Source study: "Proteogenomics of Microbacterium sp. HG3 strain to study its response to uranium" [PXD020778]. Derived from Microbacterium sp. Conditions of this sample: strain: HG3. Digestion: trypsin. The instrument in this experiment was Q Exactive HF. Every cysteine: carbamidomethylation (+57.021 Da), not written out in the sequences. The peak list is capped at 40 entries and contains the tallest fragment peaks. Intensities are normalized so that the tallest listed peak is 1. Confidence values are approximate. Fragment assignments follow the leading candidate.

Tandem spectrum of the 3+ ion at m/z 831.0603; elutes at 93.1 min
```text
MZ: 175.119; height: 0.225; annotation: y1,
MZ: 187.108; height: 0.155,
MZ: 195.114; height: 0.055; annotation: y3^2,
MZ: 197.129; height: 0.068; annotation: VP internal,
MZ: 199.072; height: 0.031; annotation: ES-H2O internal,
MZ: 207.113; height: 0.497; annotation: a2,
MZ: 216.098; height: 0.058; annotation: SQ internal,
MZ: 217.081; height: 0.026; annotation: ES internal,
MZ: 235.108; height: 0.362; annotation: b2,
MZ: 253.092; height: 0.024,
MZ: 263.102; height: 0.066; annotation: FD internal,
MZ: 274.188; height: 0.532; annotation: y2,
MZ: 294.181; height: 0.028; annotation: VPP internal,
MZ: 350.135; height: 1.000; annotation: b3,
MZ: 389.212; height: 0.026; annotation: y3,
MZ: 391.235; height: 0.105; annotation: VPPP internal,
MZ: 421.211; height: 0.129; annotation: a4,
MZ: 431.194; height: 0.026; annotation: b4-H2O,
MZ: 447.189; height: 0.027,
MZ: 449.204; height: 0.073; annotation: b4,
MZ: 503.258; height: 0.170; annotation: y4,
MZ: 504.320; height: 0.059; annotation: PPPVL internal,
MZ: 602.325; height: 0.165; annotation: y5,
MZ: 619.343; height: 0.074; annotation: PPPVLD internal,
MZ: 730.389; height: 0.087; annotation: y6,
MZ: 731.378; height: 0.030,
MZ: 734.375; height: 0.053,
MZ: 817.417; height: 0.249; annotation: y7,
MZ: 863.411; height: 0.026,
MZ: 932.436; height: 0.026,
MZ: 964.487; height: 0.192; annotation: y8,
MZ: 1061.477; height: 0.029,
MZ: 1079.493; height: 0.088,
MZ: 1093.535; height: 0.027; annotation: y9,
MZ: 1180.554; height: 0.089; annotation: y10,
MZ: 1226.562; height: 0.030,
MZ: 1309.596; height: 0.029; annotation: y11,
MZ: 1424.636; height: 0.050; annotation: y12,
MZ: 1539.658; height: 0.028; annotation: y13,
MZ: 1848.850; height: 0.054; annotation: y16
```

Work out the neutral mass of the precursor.
Result 2490.159 Da; calc: (m/z − 1.00728) × 3.

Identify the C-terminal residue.
It is arginine (R).

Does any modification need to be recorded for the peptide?
No modification to report.

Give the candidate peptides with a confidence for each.
- SFDVPPPVLDDESEFSQVNDVR (almost certain, 99%)